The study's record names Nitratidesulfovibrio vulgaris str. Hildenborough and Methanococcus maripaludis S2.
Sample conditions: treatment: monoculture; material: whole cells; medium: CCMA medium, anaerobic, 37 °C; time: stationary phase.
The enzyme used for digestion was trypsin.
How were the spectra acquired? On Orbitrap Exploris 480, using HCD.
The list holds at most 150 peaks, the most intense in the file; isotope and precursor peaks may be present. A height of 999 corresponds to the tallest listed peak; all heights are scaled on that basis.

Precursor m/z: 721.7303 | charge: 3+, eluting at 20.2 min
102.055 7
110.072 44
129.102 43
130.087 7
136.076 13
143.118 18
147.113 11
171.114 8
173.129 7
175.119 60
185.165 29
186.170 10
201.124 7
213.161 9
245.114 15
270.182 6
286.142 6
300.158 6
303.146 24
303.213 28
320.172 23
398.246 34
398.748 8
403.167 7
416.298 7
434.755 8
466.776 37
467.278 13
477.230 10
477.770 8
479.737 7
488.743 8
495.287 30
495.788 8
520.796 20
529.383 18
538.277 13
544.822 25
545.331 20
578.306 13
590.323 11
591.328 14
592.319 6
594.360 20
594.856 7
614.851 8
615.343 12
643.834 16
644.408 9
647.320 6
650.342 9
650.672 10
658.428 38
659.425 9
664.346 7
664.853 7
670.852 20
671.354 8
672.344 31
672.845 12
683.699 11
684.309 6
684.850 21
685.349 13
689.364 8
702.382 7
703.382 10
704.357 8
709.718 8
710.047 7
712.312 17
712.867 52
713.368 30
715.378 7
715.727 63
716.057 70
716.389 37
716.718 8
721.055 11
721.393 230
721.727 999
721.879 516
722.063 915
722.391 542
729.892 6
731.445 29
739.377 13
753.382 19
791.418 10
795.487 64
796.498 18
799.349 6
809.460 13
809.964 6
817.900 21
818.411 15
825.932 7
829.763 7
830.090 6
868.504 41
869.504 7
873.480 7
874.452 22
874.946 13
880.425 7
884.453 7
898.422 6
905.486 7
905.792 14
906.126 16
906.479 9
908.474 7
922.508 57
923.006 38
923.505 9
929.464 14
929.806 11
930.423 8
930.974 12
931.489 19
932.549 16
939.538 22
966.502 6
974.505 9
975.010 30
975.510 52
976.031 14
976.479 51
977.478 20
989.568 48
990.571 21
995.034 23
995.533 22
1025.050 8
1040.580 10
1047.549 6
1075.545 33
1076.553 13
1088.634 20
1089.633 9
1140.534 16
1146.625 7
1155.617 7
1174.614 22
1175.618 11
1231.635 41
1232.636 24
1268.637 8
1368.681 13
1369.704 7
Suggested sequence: YRPETLSEVVGHHEIIKR
Estimated confidence: 99%
Close rivals: none
Modified residues: none
Molecular formula: C96H155N29O28
Monoisotopic mass: 2162.1596 Da
Error: +4.4 ppm
Share of listed intensity explained: 67%
Cleavages seen: 13 of 17
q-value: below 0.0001
Organism: Methanococcus maripaludis
Fragment ions:
  175.119 y1
  303.213 y2
  416.298 y3
  529.383 y4
  658.428 y5
  795.487 y6
  398.246 y6^2
  932.549 y7
  466.776 y7^2
  989.568 y8
  495.287 y8^2
  1088.634 y9
  544.822 y9^2
  594.360 y10^2
  809.460 y14^2
  922.508 y16^2
  615.343 y16^3
  320.172 b2
  647.320 b5
  976.479 b8
  488.743 b8^2
  1075.545 b9
  538.277 b9^2
  1174.614 b10
  1231.635 b11
  1368.681 b12
  684.850 b12^2
  753.382 b13^2
  817.900 b14^2
  874.452 b15^2
  995.034 b17^2
  303.146 b2-NH3
  479.737 b8-H2O^2
  1047.549 a9
  1146.625 a10
  715.727 p-H2O^3
  721.727 p^3
  173.129 internal-LS-CO
  201.124 internal-LS
  102.055 immonium E
  110.072 immonium H
  136.076 immonium Y
  398.748 y6^2 iso1
  467.278 y7^2 iso1
  495.788 y8^2 iso1
  594.856 y10^2 iso1
  659.425 y5 iso1
  685.349 b12^2 iso1
  716.057 p-H2O^3 iso1
  716.389 p-H2O^3 iso2
  716.718 p-H2O^3 iso3
  722.063 p^3 iso1
  722.391 p^3 iso2
  809.964 y14^2 iso1
  874.946 b15^2 iso1
  923.006 y16^2 iso1
  923.505 y16^2 iso2
  977.478 b8 iso1
  990.571 y8 iso1
  995.533 b17^2 iso1
  1076.553 b9 iso1
  1089.633 y9 iso1
  1175.618 b10 iso1
  1232.636 b11 iso1